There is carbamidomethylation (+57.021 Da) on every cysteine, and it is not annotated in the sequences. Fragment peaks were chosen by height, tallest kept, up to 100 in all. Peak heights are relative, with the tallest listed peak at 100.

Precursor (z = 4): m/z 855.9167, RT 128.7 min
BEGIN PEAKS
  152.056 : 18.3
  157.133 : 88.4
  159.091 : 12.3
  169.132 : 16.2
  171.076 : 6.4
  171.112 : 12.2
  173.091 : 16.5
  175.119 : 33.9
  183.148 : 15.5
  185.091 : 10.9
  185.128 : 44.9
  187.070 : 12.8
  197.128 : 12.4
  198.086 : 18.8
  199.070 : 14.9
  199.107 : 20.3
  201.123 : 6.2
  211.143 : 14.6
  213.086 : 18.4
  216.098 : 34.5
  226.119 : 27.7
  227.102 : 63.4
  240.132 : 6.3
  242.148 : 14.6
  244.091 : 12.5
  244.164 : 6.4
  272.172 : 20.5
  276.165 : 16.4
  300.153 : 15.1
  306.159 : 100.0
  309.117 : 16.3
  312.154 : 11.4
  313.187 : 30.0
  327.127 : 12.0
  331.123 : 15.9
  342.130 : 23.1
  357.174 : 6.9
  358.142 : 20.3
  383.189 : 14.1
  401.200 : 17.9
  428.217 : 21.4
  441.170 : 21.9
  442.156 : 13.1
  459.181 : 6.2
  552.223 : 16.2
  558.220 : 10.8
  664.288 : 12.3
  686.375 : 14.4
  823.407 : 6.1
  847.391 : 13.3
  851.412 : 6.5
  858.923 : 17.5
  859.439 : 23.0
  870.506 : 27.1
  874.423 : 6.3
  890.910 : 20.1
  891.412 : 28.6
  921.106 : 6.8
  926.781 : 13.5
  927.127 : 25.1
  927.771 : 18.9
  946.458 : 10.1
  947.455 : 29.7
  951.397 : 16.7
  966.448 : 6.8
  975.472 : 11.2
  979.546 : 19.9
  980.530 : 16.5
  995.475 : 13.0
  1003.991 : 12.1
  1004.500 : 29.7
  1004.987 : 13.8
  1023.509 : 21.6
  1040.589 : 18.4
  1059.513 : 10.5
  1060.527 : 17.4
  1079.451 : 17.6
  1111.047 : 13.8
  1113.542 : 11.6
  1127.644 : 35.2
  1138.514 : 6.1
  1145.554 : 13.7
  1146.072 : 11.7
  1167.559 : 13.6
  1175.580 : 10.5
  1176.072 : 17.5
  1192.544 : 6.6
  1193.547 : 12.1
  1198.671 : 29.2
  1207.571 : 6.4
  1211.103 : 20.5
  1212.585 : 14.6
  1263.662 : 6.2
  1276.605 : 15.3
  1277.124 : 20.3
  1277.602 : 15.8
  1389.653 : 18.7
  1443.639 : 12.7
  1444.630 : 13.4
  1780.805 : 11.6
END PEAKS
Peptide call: AIQSQDPEMAETLLISHLNHIQNGLDMDMR [confident]
PTMs: none
Molecular formula: C143H234N42O49S3
Calculated mass: 3419.6272 Da
Intensity explained: 40%
Bond coverage: 19 of 29
Measured neutral mass: 3419.638 Da
Order not fixed by the main ion series: A1-I2, S4-D6, P7-E8, H17-L18, N19-H20, N23-D26, M27-D28
Peak annotations: y2 (306.159), a2 (157.133), b2 (185.128), y1 (175.119), b3 (313.187), y16^2 (947.455), y15^2+i (891.412), int. DPE (342.130), y21^2 (1211.103), int. PEM (358.142), y15^2 (890.910), y24^2 (1389.653), y9 (1079.451), y18^2 (1060.527), y8 (951.397), y4 (552.223), int. SQD (331.123), y22^2 (1276.605), b4-17 (383.189), y19^2 (1111.047), y24^3 (926.781), y12+i (1444.630), y14^2 (847.391), y17-17^2 (995.475), y12 (1443.639), y17^2 (1003.991), y15 (1780.805), int. PEMAE (558.220), y20^2 (1175.580), y10 (1192.544), y22^3 (851.412), int. QSQD (459.181)

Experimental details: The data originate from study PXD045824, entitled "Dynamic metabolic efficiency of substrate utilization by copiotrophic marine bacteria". The study covers Alteromonas macleodii and Ruegeria pomeroyi DSS-3. The sample: strain: DSS-3; material: cells; medium: glucose + acetate. The proteins underwent trypsin digestion. Mass spectrometer used: Orbitrap Fusion.